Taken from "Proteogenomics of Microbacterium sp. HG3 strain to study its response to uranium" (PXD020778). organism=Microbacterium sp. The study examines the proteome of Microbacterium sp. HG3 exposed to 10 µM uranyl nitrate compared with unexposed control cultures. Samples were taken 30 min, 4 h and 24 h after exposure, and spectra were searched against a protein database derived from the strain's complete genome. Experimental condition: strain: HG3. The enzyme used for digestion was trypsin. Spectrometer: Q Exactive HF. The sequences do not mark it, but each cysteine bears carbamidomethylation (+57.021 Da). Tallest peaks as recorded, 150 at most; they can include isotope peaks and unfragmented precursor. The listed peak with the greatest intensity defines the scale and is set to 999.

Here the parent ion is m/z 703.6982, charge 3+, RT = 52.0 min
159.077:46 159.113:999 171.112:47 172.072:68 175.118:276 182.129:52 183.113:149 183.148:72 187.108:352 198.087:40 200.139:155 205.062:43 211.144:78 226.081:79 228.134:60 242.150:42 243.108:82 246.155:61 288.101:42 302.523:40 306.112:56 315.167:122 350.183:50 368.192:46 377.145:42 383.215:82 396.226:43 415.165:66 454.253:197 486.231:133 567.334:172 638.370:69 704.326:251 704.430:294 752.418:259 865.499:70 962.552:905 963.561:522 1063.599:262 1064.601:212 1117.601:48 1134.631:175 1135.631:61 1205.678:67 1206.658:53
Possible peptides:
1) SVQNGIGTM[+15.9949]AATPLNAIAHAR (0.99)
Calculated mass: 2108.0797 Da; Matched intensity: 83%; Observed mass: 2108.073 Da
Marked peaks: 175.12 (y1), 246.16 (y2), 383.22 (y3), 454.25 (y4), 567.33 (y5), 638.37 (y6), 752.42 (y7), 865.50 (y8), 962.55 (y9), 1063.60 (y10), 1134.63 (y11), 1205.68 (y12), 187.11 (b2), 315.17 (b3), 486.23 (b5), 368.19 (y7-NH3(2+)), 1117.60 (y11-NH3), 159.11 (a2), 159.08 (GT internal), 171.11 (GI internal), 172.07 (NG internal), 183.15 (PL-CO internal), 200.14 (VQ-CO internal), 211.14 (PL internal), 228.13 (VQ internal), 243.11 (QN internal), 288.10 (GTM[+15.9949]-H2O internal), 306.11 (GTM[+15.9949] internal), 396.23 (PLNA internal), 963.56 (y9 isotope), 1064.60 (y10 isotope), 1135.63 (y11 isotope)